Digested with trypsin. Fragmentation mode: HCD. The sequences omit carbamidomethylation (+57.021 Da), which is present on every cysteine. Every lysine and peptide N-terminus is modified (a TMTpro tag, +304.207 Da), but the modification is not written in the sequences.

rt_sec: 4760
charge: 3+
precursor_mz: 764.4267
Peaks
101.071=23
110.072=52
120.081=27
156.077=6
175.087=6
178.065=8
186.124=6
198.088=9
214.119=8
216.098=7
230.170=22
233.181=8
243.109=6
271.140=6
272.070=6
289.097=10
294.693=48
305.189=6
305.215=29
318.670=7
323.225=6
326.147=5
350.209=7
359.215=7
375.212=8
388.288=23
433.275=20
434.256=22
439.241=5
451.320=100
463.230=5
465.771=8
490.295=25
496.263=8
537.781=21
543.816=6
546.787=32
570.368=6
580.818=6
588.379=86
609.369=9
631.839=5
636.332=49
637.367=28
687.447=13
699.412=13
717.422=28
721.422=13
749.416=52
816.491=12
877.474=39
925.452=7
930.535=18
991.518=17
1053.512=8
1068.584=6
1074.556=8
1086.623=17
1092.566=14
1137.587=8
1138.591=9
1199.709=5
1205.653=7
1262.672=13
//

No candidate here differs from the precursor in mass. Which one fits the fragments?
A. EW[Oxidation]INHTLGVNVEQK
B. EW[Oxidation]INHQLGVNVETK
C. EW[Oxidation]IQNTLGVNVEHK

C fits best.

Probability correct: 0.90
Annotation:
y1 451.320
y2 588.379
y2^2 294.693
y3 717.422
y3^2 359.215
y4 816.491
y5 930.535
y5^2 465.771
y7 1086.623
y7^2 543.816
y8 1199.709
b1 434.256
b2 636.332
b3 749.416
b4 877.474
b5 991.518
b6 1092.566
b7 1205.653
b8 1262.672
y2-H2O 570.368
y3-H2O 699.412
y3-H2O^2 350.209
b6-H2O 1074.556
a3 721.422
int(VN-CO) 186.124
int(NT-H2O) 198.088
int(VN) 214.119
int(NT) 216.098
int(QN) 243.109
int(GVN) 271.140
imm Q 101.071
imm H 110.072
whole tag 305.215